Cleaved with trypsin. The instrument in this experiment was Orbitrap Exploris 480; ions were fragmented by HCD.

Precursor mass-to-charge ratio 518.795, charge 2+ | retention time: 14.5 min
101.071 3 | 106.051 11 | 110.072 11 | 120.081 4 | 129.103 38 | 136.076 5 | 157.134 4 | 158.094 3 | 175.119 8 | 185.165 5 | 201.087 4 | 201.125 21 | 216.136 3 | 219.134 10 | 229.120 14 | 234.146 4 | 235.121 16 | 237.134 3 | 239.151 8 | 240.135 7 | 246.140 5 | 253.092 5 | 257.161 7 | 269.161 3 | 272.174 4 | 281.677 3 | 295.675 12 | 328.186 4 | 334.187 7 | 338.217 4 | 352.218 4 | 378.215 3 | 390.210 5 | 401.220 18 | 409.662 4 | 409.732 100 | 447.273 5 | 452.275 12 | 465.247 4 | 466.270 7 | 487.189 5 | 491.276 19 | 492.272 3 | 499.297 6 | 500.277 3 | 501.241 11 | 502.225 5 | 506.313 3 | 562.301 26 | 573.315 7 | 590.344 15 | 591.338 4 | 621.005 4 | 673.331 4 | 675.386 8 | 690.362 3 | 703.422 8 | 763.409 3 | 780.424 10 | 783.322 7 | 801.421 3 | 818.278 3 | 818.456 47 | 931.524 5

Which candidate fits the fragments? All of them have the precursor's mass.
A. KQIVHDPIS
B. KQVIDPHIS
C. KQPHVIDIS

Answer: C, KQPHVIDIS. Matched b and y fragment ions: 8 for A, 8 for B and 14 for C.

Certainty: firm, 99%
Labelled peaks: immonium Q 101.071, y1 106.051, immonium H 110.072, y2-18 201.125, y2 219.134, int(ID) 229.120, int(PH) 235.121, b4-18^2+ 237.134, b2-18 239.151, b2-17 240.135, b4^2+ 246.140, b2 257.161, b5^2+ 295.675, int(VID) 328.186, int(PHV) 334.187, b6^2+ 352.218, b7-17^2+ 401.220, b7^2+ 409.732, int(PHVI) 447.273, int(HVID) 465.247, b8^2+ 466.270, b4 491.276, int(PHVID) 562.301, b5-17 573.315, b5 590.344, int(PHVIDI) 675.386, b6 703.422, y7 780.424, b7-17 801.421, b7 818.456, b8 931.524